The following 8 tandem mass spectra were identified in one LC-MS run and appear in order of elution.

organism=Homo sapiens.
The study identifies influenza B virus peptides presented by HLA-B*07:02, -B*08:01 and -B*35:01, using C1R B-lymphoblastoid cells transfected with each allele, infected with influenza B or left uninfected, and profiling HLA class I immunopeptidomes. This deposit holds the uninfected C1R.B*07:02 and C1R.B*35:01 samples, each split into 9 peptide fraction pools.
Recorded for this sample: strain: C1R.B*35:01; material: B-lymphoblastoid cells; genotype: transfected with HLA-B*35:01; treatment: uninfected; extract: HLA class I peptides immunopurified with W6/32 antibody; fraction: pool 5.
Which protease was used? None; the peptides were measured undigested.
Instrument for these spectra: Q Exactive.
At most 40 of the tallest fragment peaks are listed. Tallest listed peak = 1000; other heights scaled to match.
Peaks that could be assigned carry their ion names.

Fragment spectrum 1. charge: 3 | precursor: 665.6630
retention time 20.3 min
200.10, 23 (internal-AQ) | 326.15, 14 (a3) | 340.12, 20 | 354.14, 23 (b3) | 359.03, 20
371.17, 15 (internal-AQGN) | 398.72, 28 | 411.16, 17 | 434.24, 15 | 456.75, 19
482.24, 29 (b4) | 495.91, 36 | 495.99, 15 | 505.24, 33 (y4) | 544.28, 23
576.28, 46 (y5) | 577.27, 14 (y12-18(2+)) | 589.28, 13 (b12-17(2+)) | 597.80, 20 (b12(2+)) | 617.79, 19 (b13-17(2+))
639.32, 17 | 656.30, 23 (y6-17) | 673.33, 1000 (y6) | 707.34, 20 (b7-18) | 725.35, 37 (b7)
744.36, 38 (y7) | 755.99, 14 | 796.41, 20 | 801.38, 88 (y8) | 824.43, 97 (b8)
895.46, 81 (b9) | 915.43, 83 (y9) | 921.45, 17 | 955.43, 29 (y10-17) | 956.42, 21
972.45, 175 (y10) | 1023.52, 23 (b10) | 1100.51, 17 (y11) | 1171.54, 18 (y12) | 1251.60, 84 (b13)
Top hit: [Acetyl]-SSHKGSVVAQGNGAPASNRE
Est. probability: 99%
Competing matches: none close
Mods: acetylation on the N-terminus | Theoretical neutral mass: 1993.9566 Da | Error: +5.3 ppm | Species: Homo sapiens

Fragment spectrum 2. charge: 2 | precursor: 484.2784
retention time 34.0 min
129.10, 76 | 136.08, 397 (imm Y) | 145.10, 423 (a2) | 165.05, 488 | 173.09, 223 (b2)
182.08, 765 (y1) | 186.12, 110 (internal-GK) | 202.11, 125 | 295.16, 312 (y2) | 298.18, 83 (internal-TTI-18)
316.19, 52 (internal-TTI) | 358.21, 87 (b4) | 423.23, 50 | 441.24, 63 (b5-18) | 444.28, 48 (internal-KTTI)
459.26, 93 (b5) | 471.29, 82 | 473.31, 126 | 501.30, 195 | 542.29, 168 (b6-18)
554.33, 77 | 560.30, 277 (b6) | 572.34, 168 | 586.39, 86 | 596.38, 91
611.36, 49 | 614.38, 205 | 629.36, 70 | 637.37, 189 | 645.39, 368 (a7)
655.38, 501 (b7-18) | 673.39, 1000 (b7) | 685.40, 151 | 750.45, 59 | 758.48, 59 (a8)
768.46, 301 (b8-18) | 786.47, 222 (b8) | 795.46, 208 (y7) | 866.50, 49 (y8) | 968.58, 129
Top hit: TAGKTTILY
Est. probability: 99%
Competing matches: none close
Mods: none | Theoretical neutral mass: 966.5386 Da | Error: +3.8 ppm | Species: Homo sapiens

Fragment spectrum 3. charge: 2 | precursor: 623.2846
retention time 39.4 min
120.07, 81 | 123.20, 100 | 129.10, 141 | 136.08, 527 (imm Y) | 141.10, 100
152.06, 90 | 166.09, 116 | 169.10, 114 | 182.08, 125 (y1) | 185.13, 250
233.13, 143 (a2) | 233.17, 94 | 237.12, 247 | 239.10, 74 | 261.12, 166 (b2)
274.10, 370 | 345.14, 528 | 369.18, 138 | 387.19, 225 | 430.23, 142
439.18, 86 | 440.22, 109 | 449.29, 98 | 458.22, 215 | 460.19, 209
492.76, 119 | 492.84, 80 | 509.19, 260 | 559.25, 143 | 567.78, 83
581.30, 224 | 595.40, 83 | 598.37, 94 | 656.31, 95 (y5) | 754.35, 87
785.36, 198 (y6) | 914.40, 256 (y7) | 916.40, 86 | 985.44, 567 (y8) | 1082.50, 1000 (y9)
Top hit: YPAEENGFRY
Est. probability: 99%
Competing matches: none close
Mods: none | Theoretical neutral mass: 1244.5462 Da | Error: +6.8 ppm | Species: Homo sapiens

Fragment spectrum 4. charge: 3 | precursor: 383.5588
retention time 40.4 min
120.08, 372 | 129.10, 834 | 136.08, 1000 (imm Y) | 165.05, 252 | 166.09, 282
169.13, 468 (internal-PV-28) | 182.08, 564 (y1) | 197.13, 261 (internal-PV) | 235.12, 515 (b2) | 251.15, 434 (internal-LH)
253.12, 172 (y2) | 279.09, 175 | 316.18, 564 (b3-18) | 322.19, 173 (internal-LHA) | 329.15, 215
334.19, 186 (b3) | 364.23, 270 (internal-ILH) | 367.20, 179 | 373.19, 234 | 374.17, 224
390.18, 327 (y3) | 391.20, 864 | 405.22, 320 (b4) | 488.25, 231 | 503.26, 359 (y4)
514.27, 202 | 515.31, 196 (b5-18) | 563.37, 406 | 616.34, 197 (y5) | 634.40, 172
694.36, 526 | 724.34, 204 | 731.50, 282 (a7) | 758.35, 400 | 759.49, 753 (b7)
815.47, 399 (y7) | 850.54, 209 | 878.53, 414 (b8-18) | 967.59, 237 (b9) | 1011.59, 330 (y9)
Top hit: HPVAKILHAY
Est. probability: 99%
Competing matches: none close
Mods: none | Theoretical neutral mass: 1147.6502 Da | Error: +3.8 ppm | Species: Homo sapiens
Apparently also in the isolation window: KFDPM[Oxidation]GKYF, charge 3, m/z 383.52; its peaks: 166.09 (y1), 329.15 (y2), 391.20 (b3), 488.25 (b4), 514.27 (y4), 758.35 (y6)

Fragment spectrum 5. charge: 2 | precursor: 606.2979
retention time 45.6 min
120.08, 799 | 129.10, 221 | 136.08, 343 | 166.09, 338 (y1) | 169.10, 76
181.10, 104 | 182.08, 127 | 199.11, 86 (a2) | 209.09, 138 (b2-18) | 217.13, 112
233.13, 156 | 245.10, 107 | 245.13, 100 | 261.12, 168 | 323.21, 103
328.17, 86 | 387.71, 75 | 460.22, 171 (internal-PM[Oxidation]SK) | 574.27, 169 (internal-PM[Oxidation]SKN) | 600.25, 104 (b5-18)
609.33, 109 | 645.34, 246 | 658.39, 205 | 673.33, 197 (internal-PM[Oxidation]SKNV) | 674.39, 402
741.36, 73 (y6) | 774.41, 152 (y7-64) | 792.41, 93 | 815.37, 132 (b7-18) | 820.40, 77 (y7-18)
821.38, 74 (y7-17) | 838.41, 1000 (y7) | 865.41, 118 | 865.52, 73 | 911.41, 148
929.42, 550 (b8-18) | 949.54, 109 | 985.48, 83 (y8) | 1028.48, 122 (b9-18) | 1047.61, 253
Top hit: EPFPM[Oxidation]SKNVF
Est. probability: 90%
Competing matches: none close
Mods: oxidation on M5 | Theoretical neutral mass: 1210.5692 Da | Error: +9.9 ppm | Species: Homo sapiens

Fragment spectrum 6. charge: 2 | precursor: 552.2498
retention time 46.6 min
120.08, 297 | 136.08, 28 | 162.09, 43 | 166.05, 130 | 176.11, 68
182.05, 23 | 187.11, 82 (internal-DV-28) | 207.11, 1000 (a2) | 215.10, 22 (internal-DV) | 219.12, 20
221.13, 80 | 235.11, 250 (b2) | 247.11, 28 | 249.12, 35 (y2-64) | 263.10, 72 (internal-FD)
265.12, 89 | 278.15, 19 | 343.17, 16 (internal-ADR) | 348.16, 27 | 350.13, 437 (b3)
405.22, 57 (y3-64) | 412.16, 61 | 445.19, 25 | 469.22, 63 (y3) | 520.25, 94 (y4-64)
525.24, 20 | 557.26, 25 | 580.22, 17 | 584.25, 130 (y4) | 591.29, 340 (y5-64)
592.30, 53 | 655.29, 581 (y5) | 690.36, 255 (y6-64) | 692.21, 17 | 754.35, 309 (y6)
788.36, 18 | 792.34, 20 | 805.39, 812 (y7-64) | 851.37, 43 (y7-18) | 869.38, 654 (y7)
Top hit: SFDVADRM[Oxidation]F
Est. probability: 99%
Competing matches: none close
Mods: oxidation on M8 | Theoretical neutral mass: 1102.4753 Da | Error: +8.8 ppm | Species: Homo sapiens

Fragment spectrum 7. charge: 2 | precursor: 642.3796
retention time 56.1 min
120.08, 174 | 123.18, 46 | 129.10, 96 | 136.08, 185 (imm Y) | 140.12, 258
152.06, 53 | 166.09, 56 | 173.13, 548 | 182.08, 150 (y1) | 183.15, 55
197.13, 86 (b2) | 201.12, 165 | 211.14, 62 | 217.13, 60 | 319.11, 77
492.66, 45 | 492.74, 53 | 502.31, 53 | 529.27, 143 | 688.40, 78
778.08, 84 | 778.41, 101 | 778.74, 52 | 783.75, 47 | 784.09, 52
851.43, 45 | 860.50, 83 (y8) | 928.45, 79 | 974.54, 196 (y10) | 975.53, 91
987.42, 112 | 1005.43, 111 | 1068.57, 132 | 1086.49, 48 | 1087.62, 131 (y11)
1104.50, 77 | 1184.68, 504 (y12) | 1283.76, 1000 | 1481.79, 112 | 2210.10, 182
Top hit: VPIGGPGALRLAY
Est. probability: 90%
Competing matches: none close
Mods: none | Theoretical neutral mass: 1282.7398 Da | Error: +3.8 ppm | Species: Homo sapiens

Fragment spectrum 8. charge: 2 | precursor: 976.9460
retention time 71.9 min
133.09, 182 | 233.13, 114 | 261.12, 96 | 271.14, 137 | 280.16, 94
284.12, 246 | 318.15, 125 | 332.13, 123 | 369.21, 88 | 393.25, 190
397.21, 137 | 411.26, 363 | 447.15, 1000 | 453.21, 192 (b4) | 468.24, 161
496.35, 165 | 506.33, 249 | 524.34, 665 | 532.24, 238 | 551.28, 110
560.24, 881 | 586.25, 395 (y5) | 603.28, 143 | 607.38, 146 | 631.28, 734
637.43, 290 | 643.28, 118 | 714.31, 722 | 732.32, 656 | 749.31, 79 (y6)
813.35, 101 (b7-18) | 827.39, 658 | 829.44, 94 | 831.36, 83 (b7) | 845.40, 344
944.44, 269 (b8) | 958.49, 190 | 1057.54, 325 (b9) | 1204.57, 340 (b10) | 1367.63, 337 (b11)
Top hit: DLHSYSQLLM[Oxidation]YPYGYS
Est. probability: 90%
Competing matches: none close
Mods: oxidation on M10 | Theoretical neutral mass: 1951.8662 Da | Error: +5.7 ppm | Species: Homo sapiens